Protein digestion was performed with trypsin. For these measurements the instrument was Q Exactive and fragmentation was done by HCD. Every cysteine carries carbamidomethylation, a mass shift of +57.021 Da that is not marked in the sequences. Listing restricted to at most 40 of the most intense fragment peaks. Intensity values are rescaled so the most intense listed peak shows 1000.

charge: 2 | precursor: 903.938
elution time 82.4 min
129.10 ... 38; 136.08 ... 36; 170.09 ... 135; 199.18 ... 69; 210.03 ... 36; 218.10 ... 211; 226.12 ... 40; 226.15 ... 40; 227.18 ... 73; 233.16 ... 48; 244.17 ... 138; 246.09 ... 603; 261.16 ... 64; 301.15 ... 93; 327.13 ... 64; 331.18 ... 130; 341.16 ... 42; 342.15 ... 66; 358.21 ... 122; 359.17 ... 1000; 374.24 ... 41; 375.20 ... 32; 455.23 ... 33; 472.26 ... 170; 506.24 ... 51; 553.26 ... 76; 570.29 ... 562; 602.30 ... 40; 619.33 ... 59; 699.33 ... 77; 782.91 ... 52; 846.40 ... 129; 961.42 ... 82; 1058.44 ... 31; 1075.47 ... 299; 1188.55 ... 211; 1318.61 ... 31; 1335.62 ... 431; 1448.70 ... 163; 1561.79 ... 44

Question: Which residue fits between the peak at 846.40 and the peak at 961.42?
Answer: The spacing of 115.02 matches aspartate (D), whose residue mass is 115.03.

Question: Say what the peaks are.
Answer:
244.17,y2 +PK
358.21,y3 +N
570.29,y5 +PD
699.33,y6 +E
846.40,y7 +F
961.42,y8 +D
1075.47,y9 +N
1188.55,y10 +I
1335.62,y11 +F
1448.70,y12 +I
1561.79,y13 +L
246.09,b2 +NM
359.17,b3 +L
472.26,b4 +I
619.33,b5 +F
129.10,y1-H2O
226.15,y2-H2O
553.26,y5-NH3
1058.44,y9-NH3
1318.61,y11-NH3
341.16,b3-H2O
342.15,b3-NH3
455.23,b4-NH3
602.30,b5-NH3
218.10,a2
331.18,a3
199.18,internal LI-CO
227.18,internal LI
233.16,internal IF-CO
261.16,internal IF
327.13,internal PDN
374.24,internal LIF
375.20,internal FIN

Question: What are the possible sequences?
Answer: {"NMLIFINDFEPDNPK": 0.99}

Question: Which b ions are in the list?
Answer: b2, b3, b4 and b5.

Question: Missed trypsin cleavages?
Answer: No, none.

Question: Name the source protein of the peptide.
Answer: Rab GDP dissociation inhibitor (PLOB_00019207, A0ABN8RGQ6), residues 143 to 157.

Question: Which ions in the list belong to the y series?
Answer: y2, y3, y5, y6, y7, y8, y9, y10, y11, y12 and y13.